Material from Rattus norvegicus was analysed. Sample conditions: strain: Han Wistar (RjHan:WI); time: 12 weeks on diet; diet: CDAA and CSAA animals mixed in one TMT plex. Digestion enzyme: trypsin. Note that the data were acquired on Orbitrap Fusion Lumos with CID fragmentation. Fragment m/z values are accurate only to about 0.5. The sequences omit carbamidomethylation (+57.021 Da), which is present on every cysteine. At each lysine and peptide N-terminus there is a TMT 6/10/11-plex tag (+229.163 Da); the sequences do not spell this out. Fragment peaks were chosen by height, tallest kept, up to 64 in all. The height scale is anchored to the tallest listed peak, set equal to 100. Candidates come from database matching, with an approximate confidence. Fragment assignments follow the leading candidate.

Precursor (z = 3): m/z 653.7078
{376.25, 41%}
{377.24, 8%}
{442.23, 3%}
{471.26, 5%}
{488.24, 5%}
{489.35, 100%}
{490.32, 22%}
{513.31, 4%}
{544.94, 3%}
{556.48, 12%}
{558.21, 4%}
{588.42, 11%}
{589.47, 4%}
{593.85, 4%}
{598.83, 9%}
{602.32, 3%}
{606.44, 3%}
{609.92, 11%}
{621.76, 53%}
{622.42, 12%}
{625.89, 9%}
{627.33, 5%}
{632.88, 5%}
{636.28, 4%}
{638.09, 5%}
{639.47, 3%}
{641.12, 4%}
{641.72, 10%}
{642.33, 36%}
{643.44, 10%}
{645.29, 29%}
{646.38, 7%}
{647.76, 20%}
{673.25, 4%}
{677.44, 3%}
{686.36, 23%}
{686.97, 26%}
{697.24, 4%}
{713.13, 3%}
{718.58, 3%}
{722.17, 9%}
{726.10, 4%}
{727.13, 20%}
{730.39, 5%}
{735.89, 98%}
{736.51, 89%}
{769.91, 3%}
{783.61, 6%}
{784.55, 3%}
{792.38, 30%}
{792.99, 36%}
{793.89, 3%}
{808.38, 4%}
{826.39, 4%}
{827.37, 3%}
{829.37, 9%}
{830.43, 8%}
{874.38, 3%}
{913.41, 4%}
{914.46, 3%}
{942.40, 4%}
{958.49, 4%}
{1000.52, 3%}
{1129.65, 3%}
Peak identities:
376.25: y1
489.35: y2
588.42: y3
645.29: y4
442.23: b2
513.31: b3
642.33: b4
826.39: b6
913.41: b7
1000.52: b8
1129.65: b9
593.85: b10^2
686.36: b12^2
735.89: b13^2
792.38: b14^2
556.48: b9-H2O^2
727.13: b13-H2O^2
647.76: precursor-H2O^3
377.24: y1 iso1
490.32: y2 iso1
589.47: y3 iso1
643.44: b4 iso1
646.38: y4 iso1
Call: VIAEPSSSEGQGVLK [0.99]
Mods: only the fixed ones | Precursor error: -3.8 ppm | Matched intensity: 56% | Bond coverage: 12 of 14